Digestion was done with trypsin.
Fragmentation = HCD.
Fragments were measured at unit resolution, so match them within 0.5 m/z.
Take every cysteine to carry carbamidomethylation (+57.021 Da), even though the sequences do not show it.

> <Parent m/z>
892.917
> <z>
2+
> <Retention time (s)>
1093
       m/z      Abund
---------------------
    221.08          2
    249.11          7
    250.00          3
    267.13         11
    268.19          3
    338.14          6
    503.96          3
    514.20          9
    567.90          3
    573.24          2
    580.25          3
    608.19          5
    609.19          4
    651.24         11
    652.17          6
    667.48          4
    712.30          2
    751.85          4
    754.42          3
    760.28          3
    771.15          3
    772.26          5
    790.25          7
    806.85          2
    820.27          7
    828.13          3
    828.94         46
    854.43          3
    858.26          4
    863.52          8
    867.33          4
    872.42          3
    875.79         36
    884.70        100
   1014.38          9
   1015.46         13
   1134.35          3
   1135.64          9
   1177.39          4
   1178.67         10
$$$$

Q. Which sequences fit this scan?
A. EHANRYPHEFSGGQR - 99%

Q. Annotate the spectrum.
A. 651.24: y6; 1014.38: y9; 1177.39: y10; 667.48: y11++; 267.13: b2; 338.14: b3; 608.19: b5; 771.15: b6; 1134.35: b9; 249.11: b2-H2O; 580.25: a5; 884.70: precursor-NH3++; 652.17: y6 isotope

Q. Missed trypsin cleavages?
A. 1; cleavage was missed after R5.

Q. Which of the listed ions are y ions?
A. y6, y9, y10 and y11.

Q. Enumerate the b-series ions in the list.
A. b2, b3, b5, b6 and b9.